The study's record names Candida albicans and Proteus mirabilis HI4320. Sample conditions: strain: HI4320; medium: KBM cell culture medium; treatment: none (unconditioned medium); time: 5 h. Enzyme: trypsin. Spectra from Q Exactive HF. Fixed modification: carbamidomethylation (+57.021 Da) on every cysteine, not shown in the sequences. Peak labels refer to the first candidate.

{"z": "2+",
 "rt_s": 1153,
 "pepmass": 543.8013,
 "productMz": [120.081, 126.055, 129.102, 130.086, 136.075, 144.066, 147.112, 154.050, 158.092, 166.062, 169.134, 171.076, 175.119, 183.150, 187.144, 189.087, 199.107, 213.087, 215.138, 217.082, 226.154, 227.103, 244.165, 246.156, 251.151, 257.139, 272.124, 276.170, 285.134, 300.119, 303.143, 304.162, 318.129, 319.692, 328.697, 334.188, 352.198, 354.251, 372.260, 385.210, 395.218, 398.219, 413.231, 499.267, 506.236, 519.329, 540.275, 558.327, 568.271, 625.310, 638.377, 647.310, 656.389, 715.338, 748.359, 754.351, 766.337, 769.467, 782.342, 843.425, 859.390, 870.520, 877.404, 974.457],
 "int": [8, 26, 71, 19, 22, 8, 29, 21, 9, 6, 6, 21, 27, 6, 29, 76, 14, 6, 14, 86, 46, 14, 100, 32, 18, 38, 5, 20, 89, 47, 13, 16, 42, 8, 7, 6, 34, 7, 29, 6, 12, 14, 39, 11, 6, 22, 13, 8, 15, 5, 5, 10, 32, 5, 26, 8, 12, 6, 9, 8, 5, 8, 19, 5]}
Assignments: {"244.165": "y2", "217.082": "b2", "189.087": "a2", "129.102": "y1-H2O", "300.119": "b3-H2O", "226.154": "y2-H2O", "318.129": "b3", "413.231": "int. HFK", "352.198": "int. TIH", "656.389": "y5", "147.112": "y1", "372.260": "y3", "519.329": "y4", "130.086": "y1-NH3", "568.271": "b5", "398.219": "int. IHF", "540.275": "a5", "499.267": "int. TIHF", "870.520": "y7", "843.425": "b7", "120.081": "immonium F", "328.697": "y5²⁺", "354.251": "y3-H2O", "334.188": "int. TIH-H2O", "769.467": "y6", "715.338": "b6"}
Leading candidate: SETIHFKPK, firm
Mods: none | Formula: C50H79N13O14 | Monoisotopic mass: 1085.5869 Da | Precursor error: +1.0 ppm | Intensity explained: 56% | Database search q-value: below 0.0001 | Protein: Uridine kinase (udk, B4ESY8) | Position in protein: 104-112 | Protein's organism: Proteus mirabilis | Neutral mass: 1085.588 Da | Stretches of unproven order: S1-E2
Looks chimeric with: LPETSAQDAR (2+), giving y1 175.119, y2 246.156, y6 647.310, y7 748.359, y8 877.404, y9 974.457